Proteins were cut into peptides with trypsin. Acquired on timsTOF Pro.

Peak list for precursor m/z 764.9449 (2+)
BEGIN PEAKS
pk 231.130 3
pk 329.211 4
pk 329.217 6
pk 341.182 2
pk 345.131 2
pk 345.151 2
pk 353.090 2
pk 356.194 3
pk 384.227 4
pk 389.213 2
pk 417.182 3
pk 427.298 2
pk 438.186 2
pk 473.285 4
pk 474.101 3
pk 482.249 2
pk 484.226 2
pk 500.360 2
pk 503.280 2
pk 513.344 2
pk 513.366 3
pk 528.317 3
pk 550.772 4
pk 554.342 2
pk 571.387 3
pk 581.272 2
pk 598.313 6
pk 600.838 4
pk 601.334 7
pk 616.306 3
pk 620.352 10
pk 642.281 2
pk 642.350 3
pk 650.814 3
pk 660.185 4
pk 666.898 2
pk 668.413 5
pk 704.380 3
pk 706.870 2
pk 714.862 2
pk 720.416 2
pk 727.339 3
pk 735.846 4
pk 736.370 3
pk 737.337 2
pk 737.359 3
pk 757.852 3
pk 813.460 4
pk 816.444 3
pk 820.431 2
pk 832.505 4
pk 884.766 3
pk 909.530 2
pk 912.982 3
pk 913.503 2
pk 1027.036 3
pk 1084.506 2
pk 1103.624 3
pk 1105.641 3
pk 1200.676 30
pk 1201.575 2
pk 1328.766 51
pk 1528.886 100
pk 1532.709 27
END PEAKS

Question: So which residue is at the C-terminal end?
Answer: Arginine, symbol R.

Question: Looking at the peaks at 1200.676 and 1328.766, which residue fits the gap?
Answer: gap=128.090; residue=lysine (K); residue mass=128.095

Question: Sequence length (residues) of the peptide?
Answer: A total of 15 residues.

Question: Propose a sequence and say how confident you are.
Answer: TVKPGDVLVFGLAGR
How sure: 0.99

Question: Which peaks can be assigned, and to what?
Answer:
mz,ion
473.285,y(5)
620.352,y(6)
832.505,y(8)
1103.624,y(11)
1200.676,y(12)
600.838,y(12)(2+)
1328.766,y(13)
329.217,b(3)
598.313,b(6)
909.530,b(9)
1528.886,precursor

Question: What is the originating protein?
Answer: Heat shock protein 15 (CCNA_00693, A0A0H3C624), residues 56 to 70.

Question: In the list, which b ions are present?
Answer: b3, b6 and b9.